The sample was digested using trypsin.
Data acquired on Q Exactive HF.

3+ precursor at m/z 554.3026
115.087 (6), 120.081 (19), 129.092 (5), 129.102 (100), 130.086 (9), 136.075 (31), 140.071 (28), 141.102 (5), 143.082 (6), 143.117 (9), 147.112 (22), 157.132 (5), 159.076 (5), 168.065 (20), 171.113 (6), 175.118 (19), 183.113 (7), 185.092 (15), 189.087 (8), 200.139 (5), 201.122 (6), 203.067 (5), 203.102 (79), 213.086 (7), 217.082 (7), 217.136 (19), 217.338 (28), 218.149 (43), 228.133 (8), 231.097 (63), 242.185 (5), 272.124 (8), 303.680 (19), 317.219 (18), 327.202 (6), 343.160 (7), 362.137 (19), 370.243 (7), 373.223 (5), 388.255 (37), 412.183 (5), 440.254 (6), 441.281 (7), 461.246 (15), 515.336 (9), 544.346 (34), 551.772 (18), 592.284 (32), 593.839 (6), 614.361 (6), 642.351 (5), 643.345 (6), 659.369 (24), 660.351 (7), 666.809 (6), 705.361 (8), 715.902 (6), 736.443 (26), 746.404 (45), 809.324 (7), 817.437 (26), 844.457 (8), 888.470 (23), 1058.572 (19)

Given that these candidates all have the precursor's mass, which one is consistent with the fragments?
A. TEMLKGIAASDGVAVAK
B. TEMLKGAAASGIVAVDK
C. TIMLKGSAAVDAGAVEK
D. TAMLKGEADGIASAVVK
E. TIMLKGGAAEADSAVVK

A (TEMLKGIAASDGVAVAK).

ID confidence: confident, 99%
Peak identities: 115.087 -> int. AA-CO | 129.102 -> y1-H2O+ | 130.086 -> y1-NH3+ | 143.082 -> int. AA | 143.117 -> int. GI-CO | 147.112 -> y1+ | 159.076 -> int. AS | 171.113 -> int. GI | 200.139 -> y2-H2O+ | 201.122 -> y2-NH3+ | 203.067 -> int. SD | 203.102 -> a2+ | 213.086 -> b2-H2O+ | 218.149 -> y2+ | 228.133 -> int. GVA | 231.097 -> b2+ | 242.185 -> int. LK | 272.124 -> int. DGV | 317.219 -> y3+ | 327.202 -> int. GVAV | 343.160 -> int. DGVA | 362.137 -> b3+ | 370.243 -> y4-H2O+ | 373.223 -> int. MLK | 388.255 -> y4+ | 544.346 -> y6+ | 593.839 -> y13++ | 642.351 -> y7-NH3+ | 659.369 -> y7+ | 715.902 -> y15++ | 746.404 -> y8+ | 817.437 -> y9+ | 844.457 -> b8+ | 888.470 -> y10+ | 1058.572 -> y12+